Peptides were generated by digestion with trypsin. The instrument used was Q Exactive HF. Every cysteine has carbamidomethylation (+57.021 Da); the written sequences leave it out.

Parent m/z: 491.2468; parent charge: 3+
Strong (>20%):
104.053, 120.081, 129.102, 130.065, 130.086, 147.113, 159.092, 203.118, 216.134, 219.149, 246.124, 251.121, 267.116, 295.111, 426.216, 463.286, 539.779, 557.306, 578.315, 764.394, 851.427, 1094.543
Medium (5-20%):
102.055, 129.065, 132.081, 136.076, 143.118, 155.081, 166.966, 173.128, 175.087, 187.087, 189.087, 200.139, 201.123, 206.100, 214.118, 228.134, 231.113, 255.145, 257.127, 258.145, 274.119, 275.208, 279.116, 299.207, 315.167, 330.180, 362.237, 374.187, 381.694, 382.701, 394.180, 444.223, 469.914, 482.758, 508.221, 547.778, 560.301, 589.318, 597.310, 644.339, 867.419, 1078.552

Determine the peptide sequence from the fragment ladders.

Precursor (3+) at m/z 491.2468: neutral mass 1470.719 Da.

y series | from C-terminus | start H2O + H+ (19.018):
y1 147.113: +128.095 = K
y2 275.208: +128.095 = K
y3 362.237: +87.029 = S
y4 463.286: +101.049 = T
y5 578.315: +115.029 = D
y6 764.394: +186.079 = W
y7 851.427: +87.033 = S
y 1078.552: +227.125 = a mass that would fit A + R, or L/I + N, or Q + V
Beyond the last y ion, up to the whole peptide (MH+): 393.17 = residues left unassigned

b ions: N-terminus first, starting mass one proton (1.007):
b2 295.111: +294.104 = a mass that would fit F + M(+15.99), or M + Y
b3 394.180: +99.069 = V
b 508.221: +114.041 = a mass that would fit N, or G + G

Given the precursor mass, the b ion at 508.221 and the y ion at 851.427 break bonds that are 113.09 apart: L/I

Putting the steps together: [294.104 Da]V[114.041 Da]LSWDTSKK. This is not a full sequence. I and L are not distinguished.

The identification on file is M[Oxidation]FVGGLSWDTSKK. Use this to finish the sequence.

M[Oxidation]F weighs 294.104, for the gap of 294.104.
GG weighs 114.043, for the gap of 114.041.
The whole peptide comes to 1470.718 Da, against 1470.719 measured.

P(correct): 0.99
Identified fragments: 147.113 -> y1, 275.208 -> y2, 362.237 -> y3, 463.286 -> y4, 578.315 -> y5, 764.394 -> y6, 382.701 -> y6(2+), 851.427 -> y7, 426.216 -> y7(2+), 482.758 -> y8(2+), 1078.552 -> y10, 539.779 -> y10(2+), 589.318 -> y11(2+), 295.111 -> b2, 394.180 -> b3, 508.221 -> b5, 129.102 -> y1-H2O, 130.086 -> y1-NH3, 560.301 -> y5-H2O, 374.187 -> y6-NH3(2+), 231.113 -> b2-CH4SO, 330.180 -> b3-CH4SO, 444.223 -> b5-CH4SO, 557.306 -> b6-CH4SO, 644.339 -> b7-CH4SO, 267.116 -> a2, 469.914 -> prec-CH4SO(3+), 173.128 -> int(LS-CO), 189.087 -> int(TS), 201.123 -> int(LS), 214.118 -> int(VGG), 216.134 -> int(SK), 228.134 -> int(GGL), 246.124 -> int(SW-CO), 258.145 -> int(GLS), 274.119 -> int(SW), 315.167 -> int(GGLS), 104.053 -> M immonium, 120.081 -> F immonium, 159.092 -> W immonium